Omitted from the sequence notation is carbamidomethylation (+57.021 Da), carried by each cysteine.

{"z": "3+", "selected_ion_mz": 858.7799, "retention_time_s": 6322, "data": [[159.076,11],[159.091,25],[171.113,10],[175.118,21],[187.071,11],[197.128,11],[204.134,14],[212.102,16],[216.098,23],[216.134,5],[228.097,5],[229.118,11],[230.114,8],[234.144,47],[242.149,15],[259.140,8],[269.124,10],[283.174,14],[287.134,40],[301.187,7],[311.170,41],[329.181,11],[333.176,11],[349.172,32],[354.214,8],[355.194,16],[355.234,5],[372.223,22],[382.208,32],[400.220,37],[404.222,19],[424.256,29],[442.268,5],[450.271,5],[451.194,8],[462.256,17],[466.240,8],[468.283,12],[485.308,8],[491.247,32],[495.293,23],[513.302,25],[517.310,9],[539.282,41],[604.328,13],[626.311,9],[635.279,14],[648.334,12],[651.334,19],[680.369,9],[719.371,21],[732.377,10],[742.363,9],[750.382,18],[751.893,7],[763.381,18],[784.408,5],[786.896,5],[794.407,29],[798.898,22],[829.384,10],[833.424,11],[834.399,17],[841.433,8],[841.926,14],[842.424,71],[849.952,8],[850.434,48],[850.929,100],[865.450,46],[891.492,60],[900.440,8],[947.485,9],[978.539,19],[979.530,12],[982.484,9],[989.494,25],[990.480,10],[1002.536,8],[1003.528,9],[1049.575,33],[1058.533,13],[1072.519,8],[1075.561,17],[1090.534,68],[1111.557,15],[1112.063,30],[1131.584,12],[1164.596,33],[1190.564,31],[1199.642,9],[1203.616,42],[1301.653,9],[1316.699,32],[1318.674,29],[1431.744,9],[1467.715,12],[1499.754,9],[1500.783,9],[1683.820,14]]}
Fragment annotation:
| m/z | ion |
|---|---|
| 175.12 | y1 +R |
| 404.22 | y4 +GAT |
| 517.31 | y5 +I |
| 680.37 | y6 +Y |
| 794.41 | y7 +N |
| 865.45 | y8 +A |
| 978.54 | y9 +I |
| 1049.58 | y10 +A |
| 1164.60 | y11 +D |
| 1301.65 | y12 +H |
| 651.33 | y12++ |
| 1499.75 | y14 +PT |
| 750.38 | y14++ |
| 1683.82 | y16 +PS |
| 842.42 | y16++ |
| 1111.56 | y22++ |
| 450.27 | b4 |
| 891.49 | b9 |
| 1075.56 | b11 +PS |
| 763.38 | b15++ |
| 798.90 | b16++ +A |
| 259.14 | y2-NH3 |
| 833.42 | y16-H2O++ |
| 947.49 | y18-H2O++ |
| 1058.53 | b11-NH3 |
| 197.13 | a2 |
| 212.10 | internal PGG |
| 242.15 | internal IGA |
| 283.17 | internal KPG |
| 311.17 | internal PGGV |
| 424.26 | internal PGGVL |
| 451.19 | internal PTHD |
| 539.28 | internal PGGVLD |
| 635.28 | internal PSPTHD |
| 1112.06 | y22++ iso1 |
Potential peptides: {"[Gln->pyro-Glu]-QLKPGGVLDPSPTHDAIANYIGATR": "99%"}
Mods: cyclisation to pyroglutamate on the N-terminus | Elemental formula: C114H180N32O36 | Calculated monoisotopic mass: 2573.3238 Da | Explained intensity: 39% | Cleavages seen: 14 of 24 | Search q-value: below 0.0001 | Source protein: Transcriptional regulator, Crp/Fnr family (SPOA0206, Q5LL23) | Organism: Ruegeria pomeroyi | Precursor neutral mass: 2573.318 Da | Order not shown by the fragments: Q1-K3, G5-D9, P10-S11, P12-T13, G22-T24
Probable co-eluting peptide: ASAGLLITEGAQISAEGK [z=2] - b2 159.08, y2 204.13, b3 230.11, b4 287.13, y3 333.18, b5 400.22, y5 491.25, b6 513.30, y6 604.33, y11 1090.53, y12 1203.62, y13 1316.70

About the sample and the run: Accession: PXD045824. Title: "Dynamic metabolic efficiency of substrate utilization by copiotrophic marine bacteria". Species listed for the study: Alteromonas macleodii and Ruegeria pomeroyi DSS-3. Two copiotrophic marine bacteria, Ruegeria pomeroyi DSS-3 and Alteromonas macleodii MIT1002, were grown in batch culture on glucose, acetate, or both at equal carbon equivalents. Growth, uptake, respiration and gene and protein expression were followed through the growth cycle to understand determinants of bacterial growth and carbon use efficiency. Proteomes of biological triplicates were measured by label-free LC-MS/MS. Sample details: strain: DSS-3; material: cells; medium: acetate. Digestion of the proteins employed trypsin. MS used: Orbitrap Fusion.